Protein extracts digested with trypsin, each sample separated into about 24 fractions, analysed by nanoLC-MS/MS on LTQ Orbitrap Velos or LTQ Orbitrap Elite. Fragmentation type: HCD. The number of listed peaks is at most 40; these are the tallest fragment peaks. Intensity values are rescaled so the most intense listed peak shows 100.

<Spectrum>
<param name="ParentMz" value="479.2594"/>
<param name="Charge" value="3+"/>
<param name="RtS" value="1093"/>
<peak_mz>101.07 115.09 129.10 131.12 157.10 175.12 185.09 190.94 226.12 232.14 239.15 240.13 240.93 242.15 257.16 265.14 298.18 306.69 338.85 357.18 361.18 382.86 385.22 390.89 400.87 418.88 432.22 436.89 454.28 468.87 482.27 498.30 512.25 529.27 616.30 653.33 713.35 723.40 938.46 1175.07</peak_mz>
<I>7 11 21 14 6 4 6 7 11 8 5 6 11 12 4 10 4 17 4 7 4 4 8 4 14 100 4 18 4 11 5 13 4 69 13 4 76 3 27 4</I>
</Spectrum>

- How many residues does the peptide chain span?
  Peptide length = 13 residues.

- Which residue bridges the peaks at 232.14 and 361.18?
  The spacing of 129.04 matches glutamate (E), whose residue mass is 129.04.

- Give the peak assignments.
  y1 175.12; y2 232.14; y3 361.18; y4 432.22; y5 529.27; y5^2 265.14; y6 616.30; y7 713.35; y7^2 357.18; y9 938.46; b2 242.15; b4 498.30; b5^2 298.18; b6 723.40; y5-NH3 512.25; y12-NH3^2 653.33; int. PS-CO 157.10; int. PS 185.09; int. QP 226.12; int. QK 257.16; int. QKQ 385.22; int. QKQP 482.27; Q immonium 101.07

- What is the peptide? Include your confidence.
  1. LQKQPQPSPAEGR (confidence 99%)

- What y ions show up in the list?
  y1, y2, y3, y4, y5, y6, y7 and y9.

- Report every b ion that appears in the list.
  b2, b4, b5 and b6.